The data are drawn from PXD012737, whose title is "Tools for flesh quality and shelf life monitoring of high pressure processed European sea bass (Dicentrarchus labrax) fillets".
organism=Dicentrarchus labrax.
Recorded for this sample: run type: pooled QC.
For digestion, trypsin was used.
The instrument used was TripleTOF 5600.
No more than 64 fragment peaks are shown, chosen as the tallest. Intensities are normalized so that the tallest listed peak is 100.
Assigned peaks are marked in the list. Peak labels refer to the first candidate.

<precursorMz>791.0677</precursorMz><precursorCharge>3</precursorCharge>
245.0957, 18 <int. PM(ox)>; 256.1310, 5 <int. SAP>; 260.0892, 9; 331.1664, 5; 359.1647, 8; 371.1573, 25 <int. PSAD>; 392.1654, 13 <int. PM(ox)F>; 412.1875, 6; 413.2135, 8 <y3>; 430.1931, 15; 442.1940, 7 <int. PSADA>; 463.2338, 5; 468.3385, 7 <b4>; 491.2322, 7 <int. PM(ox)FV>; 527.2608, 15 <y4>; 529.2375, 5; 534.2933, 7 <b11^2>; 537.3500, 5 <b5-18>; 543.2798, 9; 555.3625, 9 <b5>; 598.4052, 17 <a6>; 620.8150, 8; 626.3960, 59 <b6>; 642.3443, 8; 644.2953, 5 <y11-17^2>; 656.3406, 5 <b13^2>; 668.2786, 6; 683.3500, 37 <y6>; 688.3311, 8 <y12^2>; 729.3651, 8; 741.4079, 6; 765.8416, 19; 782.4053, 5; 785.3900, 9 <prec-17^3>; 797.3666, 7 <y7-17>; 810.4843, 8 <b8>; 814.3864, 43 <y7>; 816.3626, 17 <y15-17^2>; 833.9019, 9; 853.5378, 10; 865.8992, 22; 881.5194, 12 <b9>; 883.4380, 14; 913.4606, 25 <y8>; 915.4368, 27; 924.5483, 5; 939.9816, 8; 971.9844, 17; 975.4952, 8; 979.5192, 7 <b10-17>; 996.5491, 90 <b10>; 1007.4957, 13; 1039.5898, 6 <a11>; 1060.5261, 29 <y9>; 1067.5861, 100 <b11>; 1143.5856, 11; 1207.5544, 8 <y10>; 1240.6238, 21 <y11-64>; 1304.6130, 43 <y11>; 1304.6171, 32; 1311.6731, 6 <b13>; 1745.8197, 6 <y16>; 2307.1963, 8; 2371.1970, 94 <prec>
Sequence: RVVISAPSADAPM(ox)FVMGVNHEK (confidence 99%)
Elemental formula: C103H167N29O31S2; Calculated monoisotopic mass: 2370.1824 Da; Precursor error: -0.5 ppm; Explained intensity: 72%; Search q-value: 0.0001; Neutral mass: 2370.181 Da